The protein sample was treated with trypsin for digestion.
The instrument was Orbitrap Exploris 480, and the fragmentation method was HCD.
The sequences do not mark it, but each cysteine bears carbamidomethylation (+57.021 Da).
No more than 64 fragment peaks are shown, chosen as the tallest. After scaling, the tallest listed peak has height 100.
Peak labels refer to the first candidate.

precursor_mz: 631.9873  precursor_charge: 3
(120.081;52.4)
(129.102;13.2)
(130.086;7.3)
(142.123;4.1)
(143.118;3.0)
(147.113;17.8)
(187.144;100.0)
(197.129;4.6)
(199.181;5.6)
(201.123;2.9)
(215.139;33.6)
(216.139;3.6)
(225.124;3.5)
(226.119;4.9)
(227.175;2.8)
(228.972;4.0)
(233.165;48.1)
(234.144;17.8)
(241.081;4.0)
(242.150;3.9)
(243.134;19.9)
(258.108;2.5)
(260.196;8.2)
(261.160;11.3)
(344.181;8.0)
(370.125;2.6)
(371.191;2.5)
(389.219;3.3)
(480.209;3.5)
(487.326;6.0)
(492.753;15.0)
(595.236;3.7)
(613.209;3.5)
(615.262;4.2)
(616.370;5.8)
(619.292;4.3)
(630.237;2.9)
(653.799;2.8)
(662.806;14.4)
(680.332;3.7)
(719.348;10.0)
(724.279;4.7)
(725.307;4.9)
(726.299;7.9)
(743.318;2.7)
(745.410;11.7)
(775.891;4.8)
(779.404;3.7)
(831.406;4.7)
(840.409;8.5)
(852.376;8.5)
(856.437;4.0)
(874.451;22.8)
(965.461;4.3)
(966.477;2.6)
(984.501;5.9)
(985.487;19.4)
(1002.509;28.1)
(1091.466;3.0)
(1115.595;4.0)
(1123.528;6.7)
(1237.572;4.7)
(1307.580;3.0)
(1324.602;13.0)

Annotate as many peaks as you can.
147.11 is y1, 234.14 is y2, 480.21 is y4, 595.24 is y5, 724.28 is y6, 852.38 is y7, 965.46 is y8, 1123.53 is y10, 1237.57 is y11, 619.29 is y11^2, 1324.60 is y12, 662.81 is y12^2, 719.35 is y13^2, 775.89 is y14^2, 840.41 is y15^2, 215.14 is b2, 344.18 is b3, 129.10 is y1-H2O, 130.09 is y1-NH3, 1307.58 is y12-NH3, 653.80 is y12-H2O^2, 831.41 is y15-H2O^2, 197.13 is b2-H2O, 187.14 is a2, 199.18 is internal LI-CO, 201.12 is internal IS, 225.12 is internal IE-H2O, 227.18 is internal LI, 243.13 is internal IE

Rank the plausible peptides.
* TIELISNGTIKEDMDSK (prob. 99%)
Looks chimeric with: FLQEEENIIK, 2+, precursor 631.83. Ions: 260.20 is y2, 261.16 is b2, 389.22 is b3, 487.33 is y4, 616.37 is y5, 745.41 is y6, 874.45 is y7, 1002.51 is y8, 1115.60 is y9